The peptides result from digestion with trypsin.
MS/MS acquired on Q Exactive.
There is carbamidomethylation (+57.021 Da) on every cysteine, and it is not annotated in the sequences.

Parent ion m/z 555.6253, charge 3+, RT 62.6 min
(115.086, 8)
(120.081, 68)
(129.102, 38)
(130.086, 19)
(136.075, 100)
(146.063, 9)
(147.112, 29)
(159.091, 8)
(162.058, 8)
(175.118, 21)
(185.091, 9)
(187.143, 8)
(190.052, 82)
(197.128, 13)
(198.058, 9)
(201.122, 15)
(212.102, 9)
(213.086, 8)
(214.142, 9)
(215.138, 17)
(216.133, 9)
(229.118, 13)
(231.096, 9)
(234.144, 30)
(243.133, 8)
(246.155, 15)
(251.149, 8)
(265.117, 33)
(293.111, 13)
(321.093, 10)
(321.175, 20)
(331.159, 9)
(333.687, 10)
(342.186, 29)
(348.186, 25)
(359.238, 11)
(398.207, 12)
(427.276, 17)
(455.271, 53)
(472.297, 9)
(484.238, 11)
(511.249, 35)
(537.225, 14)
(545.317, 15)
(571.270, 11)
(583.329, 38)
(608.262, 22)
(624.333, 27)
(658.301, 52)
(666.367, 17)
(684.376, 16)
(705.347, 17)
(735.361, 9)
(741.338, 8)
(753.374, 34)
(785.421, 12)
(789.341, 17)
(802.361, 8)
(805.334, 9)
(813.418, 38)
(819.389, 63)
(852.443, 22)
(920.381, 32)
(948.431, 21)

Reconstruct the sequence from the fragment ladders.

The neutral mass is 1663.854 Da for the 3+ precursor at m/z 555.6253.

y ladder, starting at 19.018 for water plus a proton, read from the C-terminus:
y1 147.112: +128.094 = K
y2 234.144: +87.032 = S
y3 348.186: +114.042 = N
y4 511.249: +163.063 = Y
y5 624.333: +113.084 = L/I
y6 753.374: +129.041 = E
y7 852.443: +99.069 = V
End of the y ladder to MH+: 812.42 = an unassigned stretch

The b ladder begins at 1.007 (a proton) and is read from the N-terminus:
b ion 342.186: +341.179 = an unassigned stretch
b ion 455.271: +113.085 = L/I
b ion 583.329: +128.058 = Q
b ion 684.376: +101.047 = T
b ion 813.418: +129.042 = E

From these steps alone: [341.179]LQTEVELYNSK. Any L could be I.

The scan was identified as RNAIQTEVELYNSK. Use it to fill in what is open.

RNA weighs 341.181, for the gap of 341.179.
The peptide's calculated mass is 1663.853 Da.

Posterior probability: 99%
Peaks accounted for: {"y1-H2O": 129.10, "y1-NH3": 130.09, "immonium Y": 136.08, "y1": 147.11, "EV-CO internal": 201.12, "TE-H2O internal": 213.09, "EL-CO internal": 215.14, "y2-H2O": 216.13, "EV internal": 229.12, "TE internal": 231.10, "y2": 234.14, "EL internal": 243.13, "y3-NH3": 331.16, "b6-H2O²⁺": 333.69, "b3": 342.19, "y3": 348.19, "b7-H2O²⁺": 398.21, "a4": 427.28, "b4": 455.27, "y4": 511.25, "b5": 583.33, "y5": 624.33, "b6-H2O": 666.37, "b6": 684.38, "y6-H2O": 735.36, "y6": 753.37, "a7": 785.42, "b7": 813.42, "y7": 852.44}